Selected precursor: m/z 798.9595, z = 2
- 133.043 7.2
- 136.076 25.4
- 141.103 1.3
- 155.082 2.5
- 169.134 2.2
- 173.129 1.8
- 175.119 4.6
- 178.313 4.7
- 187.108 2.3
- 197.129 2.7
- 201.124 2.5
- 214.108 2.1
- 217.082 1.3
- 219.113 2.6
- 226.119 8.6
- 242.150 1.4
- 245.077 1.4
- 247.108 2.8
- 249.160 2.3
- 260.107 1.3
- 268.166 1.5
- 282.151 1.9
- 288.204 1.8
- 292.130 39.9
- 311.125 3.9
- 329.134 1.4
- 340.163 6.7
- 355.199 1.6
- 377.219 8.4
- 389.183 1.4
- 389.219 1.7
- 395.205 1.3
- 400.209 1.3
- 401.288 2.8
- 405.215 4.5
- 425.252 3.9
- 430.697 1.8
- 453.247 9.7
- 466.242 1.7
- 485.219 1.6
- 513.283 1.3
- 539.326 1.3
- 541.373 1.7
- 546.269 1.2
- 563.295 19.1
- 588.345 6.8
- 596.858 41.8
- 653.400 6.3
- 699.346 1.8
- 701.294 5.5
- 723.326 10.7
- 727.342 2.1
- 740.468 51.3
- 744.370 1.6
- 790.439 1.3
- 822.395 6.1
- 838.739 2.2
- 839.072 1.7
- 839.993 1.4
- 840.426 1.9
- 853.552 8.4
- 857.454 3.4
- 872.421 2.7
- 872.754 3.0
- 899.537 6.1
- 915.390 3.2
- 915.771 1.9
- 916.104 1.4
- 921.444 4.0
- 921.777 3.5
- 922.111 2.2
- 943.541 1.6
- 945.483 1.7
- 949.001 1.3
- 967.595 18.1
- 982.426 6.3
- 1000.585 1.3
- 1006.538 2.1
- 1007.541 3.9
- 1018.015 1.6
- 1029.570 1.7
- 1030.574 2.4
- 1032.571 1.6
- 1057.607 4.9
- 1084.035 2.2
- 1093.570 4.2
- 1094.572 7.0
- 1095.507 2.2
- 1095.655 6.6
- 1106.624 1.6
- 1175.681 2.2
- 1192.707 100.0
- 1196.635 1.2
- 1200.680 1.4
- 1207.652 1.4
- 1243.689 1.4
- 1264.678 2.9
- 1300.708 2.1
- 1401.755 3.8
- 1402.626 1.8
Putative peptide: AGYLPQNIPLEIIR - 99%
PTMs: none; Monoisotopic mass: 1595.9035 Da; Mass error: +0.6 ppm; Cleavages seen: 9 of 13; Protein's organism: Homo sapiens; Stretches of unproven order: A1-Y3, P9-E11
Fragment matches:
ion	m/z
imm. Y	136.076
y1	175.119
PQ internal	226.119
y2	288.204
b3	292.130
PQN internal	340.163
a4	377.219
y3	401.288
b4	405.215
LPQN internal	453.247
y9-H2O++	539.326
y10-NH3++	588.345
y10++	596.858
y11++	653.400
b7-NH3	727.342
y6	740.468
b7	744.370
b8-NH3	840.426
y7	853.552
b8	857.454
y8	967.595
y9	1095.655
y10-NH3	1175.681
y10	1192.707
b11	1196.635

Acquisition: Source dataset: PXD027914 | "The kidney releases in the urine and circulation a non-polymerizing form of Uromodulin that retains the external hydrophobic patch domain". This sample is of Homo sapiens origin. Recorded for this sample: method: Orbitrap Fusion Lumos, trypsin digest, EThcD. Peptides were generated by digestion with trypsin. Which fragmentation method? HCD.